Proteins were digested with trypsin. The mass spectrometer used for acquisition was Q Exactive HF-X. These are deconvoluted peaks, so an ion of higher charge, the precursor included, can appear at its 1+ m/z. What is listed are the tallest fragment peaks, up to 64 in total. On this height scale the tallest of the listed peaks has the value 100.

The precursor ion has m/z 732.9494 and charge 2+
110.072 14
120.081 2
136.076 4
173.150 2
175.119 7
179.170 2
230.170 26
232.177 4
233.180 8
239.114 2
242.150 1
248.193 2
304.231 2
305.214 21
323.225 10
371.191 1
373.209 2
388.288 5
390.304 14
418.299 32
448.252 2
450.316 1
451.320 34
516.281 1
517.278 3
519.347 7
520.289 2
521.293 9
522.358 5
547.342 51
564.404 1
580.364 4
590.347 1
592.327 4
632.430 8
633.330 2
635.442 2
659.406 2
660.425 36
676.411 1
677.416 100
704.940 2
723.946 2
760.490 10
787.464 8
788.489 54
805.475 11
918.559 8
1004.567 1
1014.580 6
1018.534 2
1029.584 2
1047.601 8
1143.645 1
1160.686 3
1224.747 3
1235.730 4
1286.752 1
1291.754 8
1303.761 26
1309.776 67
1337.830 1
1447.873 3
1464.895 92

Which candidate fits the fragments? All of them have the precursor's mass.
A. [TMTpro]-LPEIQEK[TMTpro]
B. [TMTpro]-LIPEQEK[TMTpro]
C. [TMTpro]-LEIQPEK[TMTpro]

C: [TMTpro]-LEIQPEK[TMTpro]. Matched b and y ion counts: 5 for A, 5 for B and 11 for C.

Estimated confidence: 99%
Fragment assignments: 242.150 is internal IQ; 305.214 is whole tag; 371.191 is internal EIQ; 390.304 is a1; 418.299 is b1; 451.320 is y1; 519.347 is a2; 547.342 is b2; 580.364 is y2; 632.430 is a3; 659.406 is y3-H2O; 660.425 is b3; 677.416 is y3; 723.946 is p-H2O++; 760.490 is a4; 787.464 is y4-H2O; 788.489 is b4; 805.475 is y4; 918.559 is y5; 1014.580 is b6; 1029.584 is y6-H2O; 1047.601 is y6; 1464.895 is p